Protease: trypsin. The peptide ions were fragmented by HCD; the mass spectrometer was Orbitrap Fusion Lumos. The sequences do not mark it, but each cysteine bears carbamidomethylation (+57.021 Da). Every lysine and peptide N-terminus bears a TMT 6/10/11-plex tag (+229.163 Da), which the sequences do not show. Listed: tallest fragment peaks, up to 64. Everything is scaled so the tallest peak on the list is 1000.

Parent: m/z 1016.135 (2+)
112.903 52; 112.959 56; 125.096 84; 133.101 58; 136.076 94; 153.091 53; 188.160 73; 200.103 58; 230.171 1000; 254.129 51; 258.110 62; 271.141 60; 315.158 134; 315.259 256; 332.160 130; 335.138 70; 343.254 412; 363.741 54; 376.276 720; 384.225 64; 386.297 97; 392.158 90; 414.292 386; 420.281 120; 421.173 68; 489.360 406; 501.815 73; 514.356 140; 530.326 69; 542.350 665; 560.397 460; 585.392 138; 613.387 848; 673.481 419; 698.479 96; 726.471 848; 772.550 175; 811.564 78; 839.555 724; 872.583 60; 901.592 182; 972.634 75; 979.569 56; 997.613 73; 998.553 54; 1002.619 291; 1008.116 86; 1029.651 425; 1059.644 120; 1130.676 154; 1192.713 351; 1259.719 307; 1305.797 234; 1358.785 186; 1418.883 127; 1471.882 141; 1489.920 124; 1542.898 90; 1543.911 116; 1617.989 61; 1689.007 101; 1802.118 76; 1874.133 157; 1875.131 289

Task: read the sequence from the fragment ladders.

Taking the precursor at m/z 1016.135 with its charge of 2+, we get a neutral mass of 2030.255 Da.

Stepping through the y ions from the C-terminus, beginning from water plus a proton (19.018):
y1 376.276: +357.258 = K(+229.16)
y2 489.360: +113.084 = L/I
y3 560.397: +71.037 = A
y4 673.481: +113.084 = L/I
y5 772.550: +99.069 = V
y6 901.592: +129.042 = E
y7 972.634: +71.042 = A
y8 1029.651: +57.017 = G
y9 1192.713: +163.062 = Y
y10 1305.797: +113.084 = L/I
y11 1418.883: +113.086 = L/I
y12 1489.920: +71.037 = A
y13 1617.989: +128.069 = Q
y14 1689.007: +71.018 = A
Whole peptide (MH+) minus the last y ion: 342.26 = L/I with the terminal +229.16

b ladder as read from the N-terminus, with a proton (1.007) as the base:
b1 343.254: +342.247 = L/I with the terminal +229.16
b2 414.292: +71.038 = A
b3 542.350: +128.058 = Q
b4 613.387: +71.037 = A
b5 726.471: +113.084 = L/I
b6 839.555: +113.084 = L/I
b7 1002.619: +163.064 = Y
b8 1059.644: +57.025 = G
b9 1130.676: +71.032 = A
b10 1259.719: +129.043 = E
b11 1358.785: +99.066 = V
b12 1471.882: +113.097 = L/I
Delta mass, final b ion to full peptide (MH+ minus water): 541.37 = a stretch of undetermined residues

Matched peptide: LAQALLYGAEVLAIK. Calculated mass: 2030.255 Da. The masses do not tell L from I, so that choice is not read from the ladders.

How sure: confident
Assigned peaks: 136.076 imm. Y, 200.103 int. AQ, 230.171 tag ion, 258.110 int. GAE, 271.141 int. AQA, 315.259 a1, 343.254 b1, 376.276 y1, 384.225 int. AQAL, 386.297 a2, 414.292 b2, 421.173 int. YGAE, 489.360 y2, 514.356 a3, 542.350 b3, 560.397 y3, 585.392 a4, 613.387 b4, 673.481 y4, 698.479 a5, 726.471 b5, 772.550 y5, 811.564 a6, 839.555 b6, 901.592 y6, 972.634 y7, 1002.619 b7, 1029.651 y8, 1059.644 b8, 1130.676 b9, 1192.713 y9, 1259.719 b10, 1305.797 y10, 1358.785 b11, 1418.883 y11, 1471.882 b12, 1489.920 y12, 1542.898 b13, 1543.911 b13 13C, 1617.989 y13, 1689.007 y14